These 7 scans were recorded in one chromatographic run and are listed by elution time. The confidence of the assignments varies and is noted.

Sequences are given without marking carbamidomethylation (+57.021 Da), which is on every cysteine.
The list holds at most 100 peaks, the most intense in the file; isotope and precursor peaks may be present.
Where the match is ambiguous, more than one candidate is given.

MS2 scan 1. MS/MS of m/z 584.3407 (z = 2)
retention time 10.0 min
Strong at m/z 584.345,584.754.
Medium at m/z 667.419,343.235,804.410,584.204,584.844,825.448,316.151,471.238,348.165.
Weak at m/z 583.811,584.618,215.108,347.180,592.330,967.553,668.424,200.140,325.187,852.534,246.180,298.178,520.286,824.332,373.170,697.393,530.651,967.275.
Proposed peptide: K(lac)DGKPVQPVK
Assignment confidence: more likely than not
Peak assignments:
246.18 → y2
316.15 → b2
325.19 → int. PVQ
343.24 → y3
373.17 → b3
584.35 → precursor^2+
584.84 → precursor^2+ M+1
667.42 → y6
668.42 → y6 M+1
697.39 → b6
825.45 → b7
852.53 → y8
967.55 → y9

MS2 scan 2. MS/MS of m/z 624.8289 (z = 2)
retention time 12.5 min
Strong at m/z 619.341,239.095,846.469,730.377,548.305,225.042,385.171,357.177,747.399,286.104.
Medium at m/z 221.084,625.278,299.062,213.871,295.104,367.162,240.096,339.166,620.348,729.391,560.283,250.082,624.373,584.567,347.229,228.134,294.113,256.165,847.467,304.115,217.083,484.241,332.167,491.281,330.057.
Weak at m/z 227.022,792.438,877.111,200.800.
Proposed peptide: ESSVVQAGGSK(lac)K
Assignment confidence: highly likely
Protein match: ORC ubiquitin ligase 1 (OBI1, Q5W0B1)
Organism: Homo sapiens
Peak assignments:
217.08 → b2
228.13 → int. VQ
286.10 → b3-H2O
304.12 → b3
347.23 → y2
385.17 → b4-H2O
484.24 → b5-H2O
491.28 → y4
548.31 → y5
619.34 → y6
620.35 → y6 M+1
729.39 → y7-H2O
730.38 → y7-NH3
747.40 → y7
846.47 → y8
847.47 → y8 M+1

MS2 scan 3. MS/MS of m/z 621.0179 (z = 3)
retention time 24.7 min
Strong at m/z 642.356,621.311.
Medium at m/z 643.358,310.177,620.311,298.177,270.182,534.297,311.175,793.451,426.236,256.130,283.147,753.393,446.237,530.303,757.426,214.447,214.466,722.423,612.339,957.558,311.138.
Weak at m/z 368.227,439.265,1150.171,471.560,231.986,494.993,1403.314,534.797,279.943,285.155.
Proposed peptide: SPAVKPAAAPK(lac)QPVGGGQK with an M+1 precursor
Assignment confidence: about even
Peak assignments:
256.13 → b3
368.23 → int. KPAA
426.24 → int. PK(lac)Q
446.24 → y5
534.30 → y10^2+
534.80 → y10^2+ M+1
642.36 → y7
643.36 → y7 M+1
722.42 → b8
753.39 → y8-NH3
793.45 → b9

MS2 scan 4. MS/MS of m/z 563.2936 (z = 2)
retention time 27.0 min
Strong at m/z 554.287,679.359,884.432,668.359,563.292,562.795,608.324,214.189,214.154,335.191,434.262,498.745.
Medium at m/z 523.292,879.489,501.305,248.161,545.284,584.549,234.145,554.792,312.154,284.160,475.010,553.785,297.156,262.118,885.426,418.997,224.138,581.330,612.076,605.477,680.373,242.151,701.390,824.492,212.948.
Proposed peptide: QLSESFK(lac)SK
Assignment confidence: highly likely
Protein match: FACT complex subunit SSRP1 (SSRP1, Q08945)
Organism: Homo sapiens
Peak assignments:
214.15 → a2
224.14 → b2-H2O
234.15 → y2
242.15 → b2
312.15 → b3-NH3
434.26 → y3
554.29 → precursor-H2O^2+
554.79 → precursor-H2O^2+ M+1
563.29 → precursor^2+
581.33 → y4
668.36 → y5
884.43 → y7

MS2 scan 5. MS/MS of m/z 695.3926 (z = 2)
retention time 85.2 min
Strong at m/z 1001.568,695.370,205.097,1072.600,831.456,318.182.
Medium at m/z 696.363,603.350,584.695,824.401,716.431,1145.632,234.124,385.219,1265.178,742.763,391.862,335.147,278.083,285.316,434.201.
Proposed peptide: GFIAGIDLK(lac)QQK
Assignment confidence: more likely than not
Peak assignments:
205.10 → b2
318.18 → b3
385.22 → y3-H2O
603.35 → y4
716.43 → y5
831.46 → y6
1001.57 → y8
1072.60 → y9

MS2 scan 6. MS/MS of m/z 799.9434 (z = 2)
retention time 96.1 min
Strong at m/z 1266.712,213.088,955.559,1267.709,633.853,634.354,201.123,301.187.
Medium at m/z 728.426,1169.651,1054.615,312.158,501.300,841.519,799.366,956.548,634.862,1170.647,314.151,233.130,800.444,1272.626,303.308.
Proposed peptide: ISMPDVNLNLK(lac)GPK with an M+1 precursor
Assignment confidence: highly likely
Protein match: Neuroblast differentiation-associated protein AHNAK (AHNAK, Q09666)
Organism: Homo sapiens
Peak assignments:
201.12 → b2
213.09 → int. PD
301.19 → y3
312.16 → int. PDV
314.15 → b3-H2O
501.30 → y4
633.85 → y11^2+
634.35 → y11^2+ M+1
728.43 → y6
841.52 → y7
955.56 → y8
1054.62 → y9
1169.65 → y10
1170.65 → y10 M+1
1266.71 → y11
1267.71 → y11 M+1

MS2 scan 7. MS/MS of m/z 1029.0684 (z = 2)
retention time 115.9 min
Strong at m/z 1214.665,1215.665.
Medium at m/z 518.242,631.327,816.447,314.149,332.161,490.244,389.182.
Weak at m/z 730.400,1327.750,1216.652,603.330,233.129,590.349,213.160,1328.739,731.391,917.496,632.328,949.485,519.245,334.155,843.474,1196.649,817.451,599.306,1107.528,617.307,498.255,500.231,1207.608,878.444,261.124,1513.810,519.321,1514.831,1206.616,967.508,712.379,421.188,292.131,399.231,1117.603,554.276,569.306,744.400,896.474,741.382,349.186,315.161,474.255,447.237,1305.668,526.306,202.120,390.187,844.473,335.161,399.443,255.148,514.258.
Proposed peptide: VLPSFWIPSLTPEAK(lac)ATK
Assignment confidence: more likely than not
Peak assignments:
213.16 → b2
314.15 → int. PSF-H2O
332.16 → int. PSF
334.16 → int. FW
335.16 → int. FW M+1
421.19 → int. SFW
447.24 → int. FWI
498.26 → int. PEAK(lac)
518.24 → int. PSFW
519.25 → int. PSFW M+1
519.32 → y4
526.31 → b5-H2O
590.35 → y5
631.33 → int. PSFWI
632.33 → int. PSFWI M+1
712.38 → b6-H2O
730.40 → b6
816.45 → y7
817.45 → y7 M+1
843.47 → b7
844.47 → b7 M+1
896.47 → b16-H2O^2+
917.50 → y8
1117.60 → y10
1196.65 → y11-H2O
1214.67 → y11
1215.67 → y11 M+1
1327.75 → y12
1513.81 → y13

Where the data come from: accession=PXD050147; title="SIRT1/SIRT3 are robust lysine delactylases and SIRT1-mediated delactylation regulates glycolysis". Sampled organism(s): Homo sapiens. The study asks whether the sirtuins SIRT1 and SIRT3 remove lysine lactylation (Kla) and which proteins they target. Proteins from wild-type, SIRT1 knockout and SIRT3 knockout HepG2 cells were digested, and lactylated or acetylated peptides were enriched with pan-specific antibodies and quantified. HepG2 cell lysates were digested in solution with trypsin. Peptides were enriched with pan anti-Kla or pan anti-Kac antibody beads in NETN buffer, eluted with 0.1% TFA, and analysed label-free on a Q Exactive HF. Sample conditions: strain: HepG2; material: cells; health: hepatoblastoma; genotype: SIRT1 knockout; extract: lysine lactylation peptide enrichment (pan anti-Kla). The peptides come from proteins digested with trypsin. Spectra were acquired by HCD fragmentation; the instrument was Q Exactive HF.